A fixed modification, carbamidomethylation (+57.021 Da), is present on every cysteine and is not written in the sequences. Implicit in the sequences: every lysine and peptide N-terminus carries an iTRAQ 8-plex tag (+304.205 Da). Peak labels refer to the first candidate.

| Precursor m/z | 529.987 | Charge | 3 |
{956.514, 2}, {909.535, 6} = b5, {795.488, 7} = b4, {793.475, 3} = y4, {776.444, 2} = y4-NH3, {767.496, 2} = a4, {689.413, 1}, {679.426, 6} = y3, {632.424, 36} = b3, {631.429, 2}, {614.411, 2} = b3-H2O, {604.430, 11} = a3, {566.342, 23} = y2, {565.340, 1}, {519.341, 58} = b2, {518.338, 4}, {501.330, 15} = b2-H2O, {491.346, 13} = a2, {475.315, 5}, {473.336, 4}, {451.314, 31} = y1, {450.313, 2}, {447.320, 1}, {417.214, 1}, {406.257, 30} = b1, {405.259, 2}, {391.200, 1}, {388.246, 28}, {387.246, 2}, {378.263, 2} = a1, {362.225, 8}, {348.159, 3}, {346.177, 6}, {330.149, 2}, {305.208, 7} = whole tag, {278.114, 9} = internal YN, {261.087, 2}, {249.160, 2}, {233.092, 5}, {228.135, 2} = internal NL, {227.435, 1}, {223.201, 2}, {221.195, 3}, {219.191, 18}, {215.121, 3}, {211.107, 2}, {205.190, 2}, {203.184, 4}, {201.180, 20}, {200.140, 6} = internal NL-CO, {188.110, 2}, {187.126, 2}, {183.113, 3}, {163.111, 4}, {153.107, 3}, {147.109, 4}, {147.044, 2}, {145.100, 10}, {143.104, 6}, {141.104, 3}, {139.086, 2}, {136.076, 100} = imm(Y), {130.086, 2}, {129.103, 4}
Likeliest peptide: TLIYNLN(deam)K (firm, 99%)
Mods: deamidation on N7
Elemental formula: C59[13C]14H122N16[15N]2O20
Backbone bonds with an ion: 7 of 7
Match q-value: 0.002
Neutral mass: 1586.939 Da
Residues whose order the peaks leave open: none

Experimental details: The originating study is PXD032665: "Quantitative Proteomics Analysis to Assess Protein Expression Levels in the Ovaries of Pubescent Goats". The biological material was derived from Capra hircus. Protein cleavage by trypsin. Mass spectrometer: Q Exactive HF.